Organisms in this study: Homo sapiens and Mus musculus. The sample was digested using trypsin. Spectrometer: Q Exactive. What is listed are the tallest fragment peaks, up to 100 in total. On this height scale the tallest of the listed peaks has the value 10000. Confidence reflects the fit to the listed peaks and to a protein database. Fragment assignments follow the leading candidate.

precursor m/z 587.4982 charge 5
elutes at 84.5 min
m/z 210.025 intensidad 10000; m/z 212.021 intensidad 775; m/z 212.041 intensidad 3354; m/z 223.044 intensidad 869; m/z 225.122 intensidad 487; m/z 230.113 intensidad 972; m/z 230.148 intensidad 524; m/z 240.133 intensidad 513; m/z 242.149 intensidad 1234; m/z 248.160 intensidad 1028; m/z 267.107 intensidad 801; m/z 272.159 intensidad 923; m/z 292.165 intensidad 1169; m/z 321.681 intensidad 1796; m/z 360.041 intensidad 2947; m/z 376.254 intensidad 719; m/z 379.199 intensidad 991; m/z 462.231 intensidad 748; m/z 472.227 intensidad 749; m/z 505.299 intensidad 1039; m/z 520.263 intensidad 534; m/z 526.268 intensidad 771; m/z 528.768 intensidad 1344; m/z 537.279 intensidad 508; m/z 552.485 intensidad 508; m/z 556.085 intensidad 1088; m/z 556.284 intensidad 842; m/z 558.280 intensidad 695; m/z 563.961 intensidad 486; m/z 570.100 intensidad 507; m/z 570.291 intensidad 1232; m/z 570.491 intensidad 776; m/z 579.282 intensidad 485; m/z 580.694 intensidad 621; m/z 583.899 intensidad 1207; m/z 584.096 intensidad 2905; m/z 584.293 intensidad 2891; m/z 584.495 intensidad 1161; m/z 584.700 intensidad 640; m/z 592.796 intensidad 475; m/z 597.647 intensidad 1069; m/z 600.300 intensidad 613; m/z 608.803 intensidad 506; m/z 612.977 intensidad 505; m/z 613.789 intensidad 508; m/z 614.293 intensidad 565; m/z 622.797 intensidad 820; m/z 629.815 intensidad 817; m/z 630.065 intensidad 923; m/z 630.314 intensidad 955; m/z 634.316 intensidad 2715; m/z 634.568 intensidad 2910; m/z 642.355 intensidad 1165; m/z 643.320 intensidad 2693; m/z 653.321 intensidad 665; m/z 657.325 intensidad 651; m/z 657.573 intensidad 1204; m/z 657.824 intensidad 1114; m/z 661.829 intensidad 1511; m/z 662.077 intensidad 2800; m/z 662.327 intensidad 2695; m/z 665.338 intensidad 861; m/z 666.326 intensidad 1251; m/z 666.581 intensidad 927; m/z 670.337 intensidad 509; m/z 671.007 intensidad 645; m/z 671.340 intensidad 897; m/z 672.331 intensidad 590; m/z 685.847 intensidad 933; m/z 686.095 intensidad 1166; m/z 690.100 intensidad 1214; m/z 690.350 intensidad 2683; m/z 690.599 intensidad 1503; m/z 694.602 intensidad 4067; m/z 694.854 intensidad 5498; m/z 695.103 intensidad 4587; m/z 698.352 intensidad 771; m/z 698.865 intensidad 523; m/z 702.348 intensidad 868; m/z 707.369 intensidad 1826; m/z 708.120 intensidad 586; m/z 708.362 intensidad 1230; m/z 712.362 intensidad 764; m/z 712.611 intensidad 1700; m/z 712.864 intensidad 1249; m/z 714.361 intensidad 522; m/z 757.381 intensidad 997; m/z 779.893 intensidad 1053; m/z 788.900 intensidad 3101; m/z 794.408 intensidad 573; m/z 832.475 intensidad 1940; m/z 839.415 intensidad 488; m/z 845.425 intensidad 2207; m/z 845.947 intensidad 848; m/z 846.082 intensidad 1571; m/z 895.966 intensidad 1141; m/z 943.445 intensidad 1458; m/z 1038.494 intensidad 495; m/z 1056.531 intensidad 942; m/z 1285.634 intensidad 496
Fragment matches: 248.16 [y2 +TK]; 376.25 [y3 +K]; 505.30 [y4 +E]; 642.36 [y5 +H]; 321.68 [y5^2]; 757.38 [y6 +D]; 379.20 [y6^2]; 943.45 [y8 +GE]; 472.23 [y8^2]; 1056.53 [y9 +L]; 528.77 [y9^2]; 592.80 [y10^2 +Q]; 1285.63 [y11 +T]; 643.32 [y11^2]; 707.37 [y12^2 +K]; 788.90 [y13^2 +Y]; 526.27 [y13^3]; 563.96 [y14^3 +I]; 895.97 [y15^2 +T]; 597.65 [y15^3]; 671.01 [y17^3 +GY]; 845.43 [y21^3]; 272.16 [b3 +SAL]; 537.28 [b5 +QH]; 794.41 [b7 +EK]; 462.23 [b8^2 +E]; 622.80 [b11^2 +GYT]; 230.15 [y2-H2O]; 634.32 [y11-H2O^2]; 779.89 [y13-H2O^2]; 613.79 [b11-H2O^2]; 670.34 [b12-H2O^2]; 583.90 [prec-H2O^5]; 584.10 [prec-NH3^5]; 584.29 [prec-NH3^5 iso1]; 584.50 [prec-NH3^5 iso2]; 584.70 [prec-NH3^5 iso3]; 614.29 [b11-H2O^2 iso1]; 671.34 [y17^3 iso1]
Possible identities: {"SALQHEKEGYTIYKTQLGEDHEKTK": "99%"}
Mods: none
Chemical formula: C128H201N35O44
Monoisotopic mass: 2932.4567 Da
Error: -0.7 ppm
Matched intensity: 35%
Backbone bonds with an ion: 18 of 24